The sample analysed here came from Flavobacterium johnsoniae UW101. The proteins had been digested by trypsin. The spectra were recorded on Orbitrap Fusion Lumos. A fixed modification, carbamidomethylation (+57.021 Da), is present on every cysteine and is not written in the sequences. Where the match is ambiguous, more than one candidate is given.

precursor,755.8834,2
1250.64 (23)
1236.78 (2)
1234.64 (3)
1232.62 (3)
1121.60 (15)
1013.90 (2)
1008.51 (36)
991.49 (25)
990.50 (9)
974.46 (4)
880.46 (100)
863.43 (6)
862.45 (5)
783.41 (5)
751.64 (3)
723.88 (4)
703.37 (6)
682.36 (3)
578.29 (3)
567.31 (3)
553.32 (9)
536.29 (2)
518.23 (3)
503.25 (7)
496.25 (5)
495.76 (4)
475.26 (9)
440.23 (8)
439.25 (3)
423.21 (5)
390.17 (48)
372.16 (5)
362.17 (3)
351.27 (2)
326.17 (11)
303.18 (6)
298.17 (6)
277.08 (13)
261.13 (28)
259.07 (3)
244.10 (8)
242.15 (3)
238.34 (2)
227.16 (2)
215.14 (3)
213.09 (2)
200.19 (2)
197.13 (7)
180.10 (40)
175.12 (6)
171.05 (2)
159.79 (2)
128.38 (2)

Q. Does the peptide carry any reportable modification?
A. Yes (oxidation on M2).

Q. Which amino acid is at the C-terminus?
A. Residue: arginine (R).

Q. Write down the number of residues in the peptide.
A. The peptide is 12 residues long.

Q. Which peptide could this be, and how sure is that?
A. IM[Oxidation]EIQPTELHQR (99%)

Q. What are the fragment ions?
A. 880.46 y7 | 390.17 b3 | 1008.51 y8 | 261.13 b2 | 991.49 y8-NH3 | 1250.64 y10 | 1121.60 y9 | 277.08 internal-M[Oxidation]E | 326.17 b3-CH4SO | 990.50 y8-H2O | 475.26 a4 | 553.32 y4 | 440.23 y3 | 197.13 b2-CH4SO | 503.25 b4 | 175.12 y1 | 303.18 y2 | 863.43 y7-NH3 | 862.45 y7-H2O | 783.41 y6 | 372.16 b3-H2O | 496.25 y8-NH3++ | 423.21 y3-NH3 | 723.88 parent-CH4SO++ | 495.76 y8-H2O++ | 682.36 y5 | 578.29 internal-PTELH | 1232.62 y10-H2O | 439.25 b4-CH4SO | 567.31 b5-CH4SO | 362.17 a3 | 518.23 internal-M[Oxidation]EIQ | 259.07 internal-M[Oxidation]E-H2O | 242.15 internal-IQ | 536.29 y4-NH3